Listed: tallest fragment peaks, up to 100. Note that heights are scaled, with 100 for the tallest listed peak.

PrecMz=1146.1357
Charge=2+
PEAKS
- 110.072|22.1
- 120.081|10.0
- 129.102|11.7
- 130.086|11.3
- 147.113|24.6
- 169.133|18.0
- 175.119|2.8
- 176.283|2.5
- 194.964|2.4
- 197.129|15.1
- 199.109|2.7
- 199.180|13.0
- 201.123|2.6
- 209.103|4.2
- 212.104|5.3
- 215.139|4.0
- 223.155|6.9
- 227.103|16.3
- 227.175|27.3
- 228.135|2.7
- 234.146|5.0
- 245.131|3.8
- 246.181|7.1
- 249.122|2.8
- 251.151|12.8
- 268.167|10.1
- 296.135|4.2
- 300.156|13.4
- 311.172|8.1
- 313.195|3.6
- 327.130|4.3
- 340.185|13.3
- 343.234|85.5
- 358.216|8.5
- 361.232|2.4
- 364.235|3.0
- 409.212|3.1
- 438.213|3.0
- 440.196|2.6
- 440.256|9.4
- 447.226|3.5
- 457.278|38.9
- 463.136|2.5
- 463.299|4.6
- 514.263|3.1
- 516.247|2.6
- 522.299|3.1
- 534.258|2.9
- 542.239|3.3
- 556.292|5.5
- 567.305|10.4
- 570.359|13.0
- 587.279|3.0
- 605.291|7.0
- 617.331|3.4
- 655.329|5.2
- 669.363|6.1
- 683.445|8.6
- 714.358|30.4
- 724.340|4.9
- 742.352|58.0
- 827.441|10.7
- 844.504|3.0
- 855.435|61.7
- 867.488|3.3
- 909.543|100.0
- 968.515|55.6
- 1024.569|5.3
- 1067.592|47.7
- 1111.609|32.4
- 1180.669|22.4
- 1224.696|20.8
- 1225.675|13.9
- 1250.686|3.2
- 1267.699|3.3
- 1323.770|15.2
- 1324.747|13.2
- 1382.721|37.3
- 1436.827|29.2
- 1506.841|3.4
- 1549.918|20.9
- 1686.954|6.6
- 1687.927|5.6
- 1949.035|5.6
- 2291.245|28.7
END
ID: ADIFSAHLLVLSDPELLNPVK - high
Mods: none | Intensity explained: 85% | Backbone bonds with an ion: 17 of 20 | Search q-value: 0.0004 | Residues whose order the peaks leave open: A1-I3, P14-E15
Annotated peaks: 110.072: Imm-H | 120.081: Imm-F | 129.102: y1-18 | 130.086: y1-17 | 147.113: y1 | 169.133: int(PV-28) | 197.129: int(PV) | 199.109: int(PE-28) | 199.180: int(LL-28) | 201.123: int(LS) | 209.103: int(AH) | 212.104: int(NP) | 223.155: int(HL-28) | 227.103: int(PE) | 227.175: int(LL) | 228.135: int(LN) | 246.181: y2 | 251.151: int(HL) | 296.135: int(SAH) | 300.156: b3 | 311.172: int(NPV) | 340.185: int(PEL) | 343.234: y3 | 364.235: int(HLL) | 440.256: y4-17 | 447.226: b4 | 457.278: y4 | 516.247: b5-18 | 534.258: b5 | 570.359: y5 | 587.279: b6-18 | 605.291: b6 | 683.445: y6 | 714.358: a7 | 724.340: b7-18 | 742.352: b7 | 827.441: a8 | 855.435: b8 | 909.543: y8 | 968.515: b9 | 1024.569: y9 | 1067.592: b10 | 1111.609: y10 | 1180.669: b11 | 1224.696: y11 | 1267.699: b12 | 1323.770: y12 | 1382.721: b13 | 1436.827: y13 | 1549.918: y14 | 1686.954: y15 | 1949.035: b18

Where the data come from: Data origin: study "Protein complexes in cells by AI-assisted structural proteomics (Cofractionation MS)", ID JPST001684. The sample material stems from Bacillus subtilis subsp. subtilis str. 168. Recorded for this sample: strain: 168. Digestion protease: trypsin. The experiment used Q Exactive as its mass spectrometer.